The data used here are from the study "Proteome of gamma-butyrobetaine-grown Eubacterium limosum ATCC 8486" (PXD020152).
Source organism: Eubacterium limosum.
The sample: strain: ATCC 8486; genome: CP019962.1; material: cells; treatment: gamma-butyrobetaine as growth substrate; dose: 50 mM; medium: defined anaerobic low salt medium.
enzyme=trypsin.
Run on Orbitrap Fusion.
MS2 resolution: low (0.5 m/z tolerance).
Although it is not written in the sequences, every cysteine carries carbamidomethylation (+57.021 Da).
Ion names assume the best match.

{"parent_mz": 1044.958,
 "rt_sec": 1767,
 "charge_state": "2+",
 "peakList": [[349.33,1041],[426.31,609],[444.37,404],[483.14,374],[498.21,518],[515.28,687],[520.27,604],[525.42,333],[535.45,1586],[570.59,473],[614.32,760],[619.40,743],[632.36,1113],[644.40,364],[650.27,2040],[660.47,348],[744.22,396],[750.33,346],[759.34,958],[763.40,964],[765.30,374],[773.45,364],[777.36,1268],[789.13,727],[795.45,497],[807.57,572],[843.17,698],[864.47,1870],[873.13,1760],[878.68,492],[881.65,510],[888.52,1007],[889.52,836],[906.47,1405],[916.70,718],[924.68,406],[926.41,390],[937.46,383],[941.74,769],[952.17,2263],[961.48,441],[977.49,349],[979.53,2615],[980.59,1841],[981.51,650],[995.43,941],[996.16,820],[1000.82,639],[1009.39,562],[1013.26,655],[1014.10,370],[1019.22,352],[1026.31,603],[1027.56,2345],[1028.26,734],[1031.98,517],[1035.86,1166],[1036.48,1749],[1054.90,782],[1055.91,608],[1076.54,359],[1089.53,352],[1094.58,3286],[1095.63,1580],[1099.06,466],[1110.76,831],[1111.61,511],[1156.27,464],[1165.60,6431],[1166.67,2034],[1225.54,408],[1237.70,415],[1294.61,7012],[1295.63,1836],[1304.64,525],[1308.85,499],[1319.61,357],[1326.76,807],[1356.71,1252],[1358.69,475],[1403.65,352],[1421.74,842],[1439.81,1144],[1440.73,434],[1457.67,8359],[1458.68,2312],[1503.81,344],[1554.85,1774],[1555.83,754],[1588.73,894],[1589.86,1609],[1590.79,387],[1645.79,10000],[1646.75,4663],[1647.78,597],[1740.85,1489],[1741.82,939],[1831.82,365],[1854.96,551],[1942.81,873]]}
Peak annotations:
y3: 349.33
b5-H2O: 426.31
b5: 444.37
y5: 535.45
b7-H2O: 614.32
b7: 632.36
y6: 650.27
y7: 763.40
b8-H2O: 777.36
b8: 795.45
y8: 864.47
y16^2+: 873.13
b9-H2O: 906.47
y18^2+: 952.17
y9-H2O: 961.48
b10-H2O: 977.49
y9: 979.53
y9 isotope: 980.59
b10 or y19^2+: 995.43
p-H2O^2+: 1035.86
y10-H2O: 1076.54
y10: 1094.58
y10 isotope: 1095.63
y11: 1165.60
y11 isotope: 1166.67
b12: 1225.54
y12: 1294.61
y12 isotope: 1295.63
b13: 1326.76
b14-H2O: 1421.74
b14: 1439.81
y13: 1457.67
y13 isotope: 1458.68
b15: 1554.85
b15 isotope: 1555.83
y14: 1588.73
y15: 1645.79
y15 isotope: 1646.75
b17: 1740.85
b17 isotope: 1741.82
y17: 1831.82
b19: 1942.81
Match: VSASVGMYEADDTIDGEMAK, probability 99%
PTMs: none
Share of listed intensity explained: 70%
Cleavages seen: 16 of 19
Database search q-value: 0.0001
Residues the ladder does not order: V1-S2, G16-E17, M18-A19